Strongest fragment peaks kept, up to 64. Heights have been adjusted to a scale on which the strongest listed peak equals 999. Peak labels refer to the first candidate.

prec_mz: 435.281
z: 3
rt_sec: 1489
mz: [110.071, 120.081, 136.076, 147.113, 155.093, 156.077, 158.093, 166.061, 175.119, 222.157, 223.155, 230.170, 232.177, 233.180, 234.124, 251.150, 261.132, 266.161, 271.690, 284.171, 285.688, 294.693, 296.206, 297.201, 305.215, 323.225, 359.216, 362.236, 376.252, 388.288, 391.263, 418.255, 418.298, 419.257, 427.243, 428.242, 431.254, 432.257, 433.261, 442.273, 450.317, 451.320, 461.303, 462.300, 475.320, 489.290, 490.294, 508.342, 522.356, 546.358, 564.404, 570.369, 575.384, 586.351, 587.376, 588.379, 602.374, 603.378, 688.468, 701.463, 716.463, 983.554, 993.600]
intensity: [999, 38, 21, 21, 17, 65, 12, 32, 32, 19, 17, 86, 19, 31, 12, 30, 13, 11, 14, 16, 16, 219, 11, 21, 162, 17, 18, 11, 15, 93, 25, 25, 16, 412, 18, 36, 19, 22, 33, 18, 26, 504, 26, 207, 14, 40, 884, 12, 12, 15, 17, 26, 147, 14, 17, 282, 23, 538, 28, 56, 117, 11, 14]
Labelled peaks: 451.320 is y1; 564.404 is y2; 701.463 is y3; 362.236 is b1; 475.320 is b2; 546.358 is b3; 603.378 is b4; 418.255 is b6-H2O²⁺; 575.384 is a4; 110.071 is Imm-H; 305.215 is tag ion
Putative peptide: (tmtpro)-GLAGHLK(tmtpro)
Assignment confidence: 98%
Alternatives: nothing close
Modifications: a TMTpro tag on the N-terminus and a TMTpro tag on K7
Elemental formula: C47[13C]14H104N12[15N]4O14
Theoretical neutral mass: 1302.8269 Da
Backbone bonds with an ion: 6 of 6
Organism: Homo sapiens
Observed mass: 1302.821 Da
Order not shown by the fragments: none

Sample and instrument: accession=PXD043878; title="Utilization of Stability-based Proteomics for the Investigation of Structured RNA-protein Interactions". The biological material was derived from Homo sapiens. Sample details: strain: LNCaP; material: nuclear lysate. The protease here was trypsin. Note that the data were acquired on Orbitrap Exploris 480 with HCD fragmentation.